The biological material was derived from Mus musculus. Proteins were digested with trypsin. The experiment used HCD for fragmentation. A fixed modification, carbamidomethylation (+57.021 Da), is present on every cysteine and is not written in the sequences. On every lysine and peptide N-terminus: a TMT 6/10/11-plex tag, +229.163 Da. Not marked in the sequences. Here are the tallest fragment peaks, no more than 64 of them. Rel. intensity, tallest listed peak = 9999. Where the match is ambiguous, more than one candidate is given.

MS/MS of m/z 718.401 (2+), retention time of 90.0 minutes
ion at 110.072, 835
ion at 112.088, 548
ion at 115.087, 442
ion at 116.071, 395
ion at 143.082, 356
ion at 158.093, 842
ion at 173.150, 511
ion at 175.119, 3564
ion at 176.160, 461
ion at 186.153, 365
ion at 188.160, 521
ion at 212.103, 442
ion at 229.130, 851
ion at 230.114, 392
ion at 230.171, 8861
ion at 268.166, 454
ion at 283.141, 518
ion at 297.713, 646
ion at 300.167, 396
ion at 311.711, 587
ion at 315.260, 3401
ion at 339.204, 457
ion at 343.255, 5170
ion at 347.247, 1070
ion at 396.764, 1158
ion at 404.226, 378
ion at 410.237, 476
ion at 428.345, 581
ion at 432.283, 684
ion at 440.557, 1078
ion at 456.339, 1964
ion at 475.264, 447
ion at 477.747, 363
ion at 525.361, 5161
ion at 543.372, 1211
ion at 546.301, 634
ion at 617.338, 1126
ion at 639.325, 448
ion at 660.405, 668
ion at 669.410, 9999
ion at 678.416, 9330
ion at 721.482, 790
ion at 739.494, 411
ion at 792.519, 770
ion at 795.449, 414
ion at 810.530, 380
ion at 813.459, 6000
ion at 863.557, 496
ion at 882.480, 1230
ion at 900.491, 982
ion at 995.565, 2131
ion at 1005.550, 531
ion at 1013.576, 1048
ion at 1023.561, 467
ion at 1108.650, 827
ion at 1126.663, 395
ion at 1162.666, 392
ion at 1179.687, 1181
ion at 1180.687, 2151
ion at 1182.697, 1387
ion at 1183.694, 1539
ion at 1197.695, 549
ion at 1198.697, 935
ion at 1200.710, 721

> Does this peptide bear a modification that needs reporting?
Yes. Reportable: phosphorylation on S3.

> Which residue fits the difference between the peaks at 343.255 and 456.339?
Gap: 113.084 | Match: leucine or isoleucine (L/I) | Residue mass: 113.084

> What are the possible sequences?
LLS[Phospho]PVAAASAAR
Estimated confidence: firm

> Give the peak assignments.
669.410: precursor-H3PO4²⁺, 230.171: cleaved tag, 813.459: y9, 343.255: b1, 525.361: b3-H3PO4, 175.119: y1, 315.260: a1, 995.565: y11-H3PO4, 456.339: b2, 882.480: y10-H3PO4, 617.338: y7, 229.130: y2-NH3, 158.093: y1-NH3, 721.482: b5-H3PO4, 792.519: b6-H3PO4, 546.301: y6, 428.345: a2, 112.088: imm(R-NH3), 863.557: b7-H3PO4, 339.204: int(PVAA), 268.166: int(PVA), 475.264: y5, 115.087: int(AA-CO), 212.103: int(AAS-H2O), 795.449: y9-H2O, 300.167: y3-NH3, 230.114: int(AAS), 404.226: y4, 143.082: int(AA)

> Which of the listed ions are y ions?
y1, y4, y5, y6, y7 and y9.

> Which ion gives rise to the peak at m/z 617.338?
Ion y7 is the peak at m/z 617.338: the last 7 residues (AAASAAR), charge 1+.